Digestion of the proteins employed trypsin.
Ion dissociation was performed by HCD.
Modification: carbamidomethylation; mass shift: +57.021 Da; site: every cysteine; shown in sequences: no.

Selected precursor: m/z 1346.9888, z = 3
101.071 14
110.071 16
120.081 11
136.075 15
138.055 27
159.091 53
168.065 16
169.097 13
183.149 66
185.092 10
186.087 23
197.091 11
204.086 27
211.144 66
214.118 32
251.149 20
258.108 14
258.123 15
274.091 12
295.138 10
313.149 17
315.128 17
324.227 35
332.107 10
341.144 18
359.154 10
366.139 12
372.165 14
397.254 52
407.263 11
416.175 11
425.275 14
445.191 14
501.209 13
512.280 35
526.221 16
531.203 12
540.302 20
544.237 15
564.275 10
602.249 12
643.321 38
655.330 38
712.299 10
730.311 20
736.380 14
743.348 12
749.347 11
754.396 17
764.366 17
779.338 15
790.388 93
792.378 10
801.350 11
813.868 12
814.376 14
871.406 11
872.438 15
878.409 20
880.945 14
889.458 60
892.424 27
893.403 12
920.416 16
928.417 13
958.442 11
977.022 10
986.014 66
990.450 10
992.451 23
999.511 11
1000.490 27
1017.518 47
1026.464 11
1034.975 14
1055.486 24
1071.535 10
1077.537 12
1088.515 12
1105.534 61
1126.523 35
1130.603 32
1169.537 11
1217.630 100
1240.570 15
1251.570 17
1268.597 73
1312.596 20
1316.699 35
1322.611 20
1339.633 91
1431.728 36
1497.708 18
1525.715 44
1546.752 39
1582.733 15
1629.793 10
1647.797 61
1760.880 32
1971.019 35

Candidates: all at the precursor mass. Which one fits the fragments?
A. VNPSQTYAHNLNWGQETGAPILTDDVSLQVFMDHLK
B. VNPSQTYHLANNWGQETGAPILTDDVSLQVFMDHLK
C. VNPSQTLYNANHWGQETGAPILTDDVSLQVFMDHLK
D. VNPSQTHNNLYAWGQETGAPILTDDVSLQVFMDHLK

D, sequence VNPSQTHNNLYAWGQETGAPILTDDVSLQVFMDHLK.

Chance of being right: 99%
Peak assignments:
* 101.071 = immonium Q
* 110.071 = immonium H
* 120.081 = immonium F
* 136.075 = immonium Y
* 159.091 = immonium W
* 169.097 = int AP
* 183.149 = int PI-CO
* 185.092 = int PS
* 186.087 = int GQ
* 197.091 = b2-NH3
* 211.144 = int PI
* 214.118 = b2
* 251.149 = int HL
* 258.108 = int QE
* 258.123 = int AW
* 295.138 = int PSQ-H2O
* 313.149 = int PSQ
* 315.128 = int GQE
* 324.227 = int PIL
* 332.107 = int TDD
* 341.144 = int QET-H2O
* 359.154 = int QET
* 372.165 = int WGQ
* 397.254 = y3
* 416.175 = int GQET
* 425.275 = int PILT
* 445.191 = int LTDD
* 501.209 = int WGQE
* 512.280 = y4
* 531.203 = int FMDH
* 540.302 = int PILTD
* 643.321 = y5
* 655.330 = int PILTDD
* 764.366 = b7
* 790.388 = y6
* 872.438 = y7-NH3
* 878.409 = b8
* 880.945 = y15^2
* 889.458 = y7
* 920.416 = b16^2
* 986.014 = y17^2
* 990.450 = b18-H2O^2
* 992.451 = b9
* 999.511 = y8-H2O
* 1000.490 = y8-NH3
* 1017.518 = y8
* 1026.464 = b19-NH3^2
* 1034.975 = b19^2
* 1077.537 = a10
* 1088.515 = b10-NH3
* 1105.534 = b10
* 1130.603 = y9
* 1217.630 = y10
* 1251.570 = b11-NH3
* 1268.597 = b11
* 1316.699 = y11
* 1322.611 = b12-NH3
* 1339.633 = b12
* 1431.728 = y12
* 1525.715 = b13
* 1546.752 = y13
* 1582.733 = b14
* 1629.793 = y14-H2O
* 1647.797 = y14
* 1760.880 = y15
* 1971.019 = y17